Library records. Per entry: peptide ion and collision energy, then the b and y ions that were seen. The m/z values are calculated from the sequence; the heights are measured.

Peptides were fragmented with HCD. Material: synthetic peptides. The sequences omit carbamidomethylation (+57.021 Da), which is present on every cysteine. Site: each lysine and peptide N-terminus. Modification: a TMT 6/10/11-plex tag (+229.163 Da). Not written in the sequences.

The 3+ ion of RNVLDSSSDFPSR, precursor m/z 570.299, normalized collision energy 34
175.119 15 y1+
193.639 2 b1++
250.661 9 b2++
262.151 1 y2+
300.195 6 b3++
356.737 7 b4++
359.204 14 y3+
414.250 96 b5++
457.766 6 b6++
501.283 6 b7++
506.272 62 y4+
544.799 4 b8++
599.383 2 b3+
602.312 100 b9++
621.299 6 y5+
675.846 11 b10++
708.331 7 y6+
712.467 1 b4+
724.373 1 b11++
767.889 3 b12++
795.363 6 y7+
827.494 2 b5+
882.395 18 y8+
997.422 6 y9+
1110.506 1 y10+
1203.617 2 b9+

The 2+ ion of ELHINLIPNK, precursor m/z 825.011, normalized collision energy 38
359.213 31 b1+
376.276 17 y1+
418.745 7 b5++
472.297 30 b2+
475.287 2 b6++
490.319 5 y2+
587.371 100 y3+
589.366 1 y8++
609.356 40 b3+
700.456 11 y4+
722.440 13 b4+
813.540 3 y5+
836.483 24 b5+
927.582 7 y6+
949.567 21 b6+
1040.667 4 y7+
1062.651 11 b7+
1177.725 2 y8+

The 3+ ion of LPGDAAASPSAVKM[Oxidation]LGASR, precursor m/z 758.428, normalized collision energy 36
175.119 13 y1+
262.151 2 y2+
333.188 2 y3+
343.254 100 b1+
390.210 4 y4+
440.307 2 b2+
503.294 4 y5+
504.297 1 y7++
589.350 1 y9++
612.355 27 b4+
681.392 8 y11++
683.393 12 b5+
724.908 4 y12++
754.430 13 b6+
760.427 4 y13++
795.945 3 y14++
812.477 6 b13++
825.467 11 b7+
831.464 13 y15++
885.995 6 b14++
888.977 2 y16++
912.499 14 b8+
917.488 2 y17++
942.537 2 b15++
966.015 41 y18++
1006.566 1 b17++
1007.587 2 y7+
1050.082 3 b18++
1096.584 1 b10+
1167.621 3 b11+
1361.777 8 y11+
1448.809 2 y12+

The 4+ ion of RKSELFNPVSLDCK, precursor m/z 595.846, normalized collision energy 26
268.657 8 y2++
326.170 10 y3++
376.276 18 y1+
382.712 8 y4++
426.228 7 y5++
445.271 46 b7+++
477.622 94 b8+++
510.645 57 b9+++
524.289 4 y7++
536.306 42 y2+
539.656 43 b10+++
577.350 4 b11+++
610.382 4 b6++
615.693 44 b12+++
651.333 54 y3+
667.403 100 b7++
669.036 3 b13+++
715.930 6 b8++
764.417 15 y4+
765.464 36 b9++
808.980 31 b10++
851.449 88 y5+
865.522 6 b11++
923.035 8 b12++

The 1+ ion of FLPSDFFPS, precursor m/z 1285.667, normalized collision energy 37
203.103 4 y2+
377.239 100 b1+
490.323 58 b2+
587.375 1 b3+
674.407 4 b4+
789.434 60 b5+
936.503 9 b6+
1083.571 2 b7+

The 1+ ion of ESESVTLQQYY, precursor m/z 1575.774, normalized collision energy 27
359.213 7 b1+
446.245 4 b2+
575.287 16 b3+
662.319 18 b4+
761.388 51 b5+
815.393 2 y6+
862.436 66 b6+
975.520 76 b7+
1103.578 100 b8+
1231.637 95 b9+
1394.700 81 b10+

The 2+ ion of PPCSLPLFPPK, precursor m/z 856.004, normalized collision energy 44
327.223 5 b1+
376.276 100 y1+
473.328 60 y2+
564.355 1 y8++
570.381 81 y3+
584.306 15 b3+
671.338 48 b4+
717.450 10 y4+
784.422 40 b5+
881.475 7 b6+
927.586 4 y6+
994.559 14 b7+
1141.628 5 b8+

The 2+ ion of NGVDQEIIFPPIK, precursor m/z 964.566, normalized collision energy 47
344.213 36 b1+
376.276 54 y1+
401.235 47 b2+
472.313 26 y6++
489.360 8 y2+
500.303 31 b3+
586.413 45 y3+
615.330 100 b4+
683.465 47 y4+
743.389 42 b5+
830.534 5 y5+
872.431 90 b6+
985.515 23 b7+
1098.599 6 b8+

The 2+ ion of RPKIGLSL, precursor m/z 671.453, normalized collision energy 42
132.102 7 y1+
219.134 14 y2+
386.271 100 b1+
477.337 10 b4++
483.324 9 b2+
505.847 38 b5++
562.389 30 b6++
605.905 27 b7++
859.581 8 y6+
956.634 60 y7+
1010.688 5 b5+

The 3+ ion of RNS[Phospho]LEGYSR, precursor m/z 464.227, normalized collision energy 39
175.119 51 y1+
193.639 49 b1++
213.111 2 y3++
250.661 34 b2++
262.151 21 y2+
334.160 7 b3++
386.271 8 b1+
425.214 16 y3+
455.223 4 b5++
482.236 100 y4+
483.734 6 b6++
500.314 4 b2+
565.266 2 b7++
611.278 65 y5+
724.362 17 y6+